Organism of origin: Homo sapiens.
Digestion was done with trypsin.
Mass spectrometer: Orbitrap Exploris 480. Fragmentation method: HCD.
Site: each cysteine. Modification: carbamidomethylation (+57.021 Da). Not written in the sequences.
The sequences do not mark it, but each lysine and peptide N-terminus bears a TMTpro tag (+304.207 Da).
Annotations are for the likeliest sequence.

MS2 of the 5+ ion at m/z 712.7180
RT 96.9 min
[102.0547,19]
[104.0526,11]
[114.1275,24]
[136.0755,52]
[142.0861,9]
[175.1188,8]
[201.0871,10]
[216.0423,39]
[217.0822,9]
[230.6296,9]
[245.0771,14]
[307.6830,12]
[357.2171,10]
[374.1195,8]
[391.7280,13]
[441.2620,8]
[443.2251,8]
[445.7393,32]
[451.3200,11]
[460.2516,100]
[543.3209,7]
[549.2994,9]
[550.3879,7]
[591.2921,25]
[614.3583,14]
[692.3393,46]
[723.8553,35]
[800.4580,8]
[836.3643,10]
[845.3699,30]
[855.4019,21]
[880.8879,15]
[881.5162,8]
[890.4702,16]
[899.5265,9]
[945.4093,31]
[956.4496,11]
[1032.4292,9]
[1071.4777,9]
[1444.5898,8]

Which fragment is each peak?
175.1188 = y1+ +R, 460.2516 = y4+ +PST, 230.6296 = y4++, 591.2921 = y5+ +M, 692.3393 = y6+ +T, 855.4019 = y7+ +Y, 956.4496 = y8+ +T, 1071.4777 = y9+ +D, 1444.5898 = y12+ +DEE, 543.3209 = b2+ +TH, 614.3583 = b3+ +A, 307.6830 = b3++, 357.2171 = b4++ +V, 800.4580 = b5+ +S, 899.5265 = b6+ +V, 723.8553 = b11++, 845.3699 = b12++ +Y[Phospho], 880.8879 = b13++ +A, 945.4093 = b14++ +E, 443.2251 = y4-NH3+, 391.7280 = b5-H2O++, 881.5162 = b6-H2O+, 441.2620 = b6-H2O++, 549.2994 = b8-H2O++, 836.3643 = b12-H2O++, 201.0871 = internal AE, 217.0822 = internal SE, 245.0771 = internal DE, 374.1195 = internal DEE, 102.0547 = imm E, 104.0526 = imm M, 136.0755 = imm Y, 216.0423 = imm Y(ph)

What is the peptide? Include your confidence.
THAVSVSETDDY[Phospho]AEIIDEEDTYTMPSTR
Match confidence: 0.90

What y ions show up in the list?
y1, y4, y5, y6, y7, y8, y9 and y12.

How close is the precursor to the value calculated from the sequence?
The calculated value is m/z 712.7184, and the resulting error is -0.6 ppm.